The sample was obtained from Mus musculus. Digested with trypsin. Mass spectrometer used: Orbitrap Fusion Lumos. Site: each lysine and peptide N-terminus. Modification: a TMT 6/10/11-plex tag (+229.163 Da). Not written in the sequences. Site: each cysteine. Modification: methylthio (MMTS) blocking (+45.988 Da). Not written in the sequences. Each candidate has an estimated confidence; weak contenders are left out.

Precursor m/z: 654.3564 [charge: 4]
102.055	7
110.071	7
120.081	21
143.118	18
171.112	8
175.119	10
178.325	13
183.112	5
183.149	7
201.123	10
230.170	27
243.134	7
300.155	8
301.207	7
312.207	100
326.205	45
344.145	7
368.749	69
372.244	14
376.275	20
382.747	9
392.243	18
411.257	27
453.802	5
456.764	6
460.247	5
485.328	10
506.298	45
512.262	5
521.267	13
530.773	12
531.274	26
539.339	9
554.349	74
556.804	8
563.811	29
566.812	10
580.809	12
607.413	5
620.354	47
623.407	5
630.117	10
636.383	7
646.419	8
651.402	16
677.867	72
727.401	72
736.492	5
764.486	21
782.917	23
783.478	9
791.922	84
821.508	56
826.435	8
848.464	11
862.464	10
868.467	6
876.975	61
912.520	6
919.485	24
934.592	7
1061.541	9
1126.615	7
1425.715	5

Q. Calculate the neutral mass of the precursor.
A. Mass (neutral) 2613.396 Da, computed as (m/z − 1.00728) × 4.

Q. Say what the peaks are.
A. 102.055: Imm-E; 110.071: Imm-H; 143.118: internal LG-CO; 171.112: internal LG; 175.119: y1; 230.170: whole tag; 243.134: internal IE; 300.155: internal GIE; 301.207: b1; 344.145: internal EVD; 372.244: b2; 392.243: y5²⁺; 456.764: y6²⁺; 485.328: b3; 506.298: y7²⁺; 554.349: b4-H3PO4; 563.811: y8²⁺; 620.354: y9²⁺; 646.419: y4; 651.402: b5-H3PO4; 677.867: y10²⁺; 727.401: y11²⁺; 764.486: b6-H3PO4; 782.917: y12-H2O²⁺; 783.478: y5; 791.922: y12²⁺; 821.508: b7-H3PO4; 848.464: y13²⁺; 862.464: b6; 868.467: y14-NH3²⁺; 876.975: y14²⁺; 912.520: y6; 919.485: b7; 934.592: b8-H3PO4; 1126.615: y8

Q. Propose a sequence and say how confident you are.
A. AALS(+79.97)PLGIEVDIDVEHGGKR (firm)

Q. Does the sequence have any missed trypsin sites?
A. 1, on the C-terminal side of K19.

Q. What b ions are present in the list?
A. b1, b2, b3, b6 and b7.

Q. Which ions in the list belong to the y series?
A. y1, y4, y5, y6, y7, y8, y9, y10, y11, y12, y13 and y14.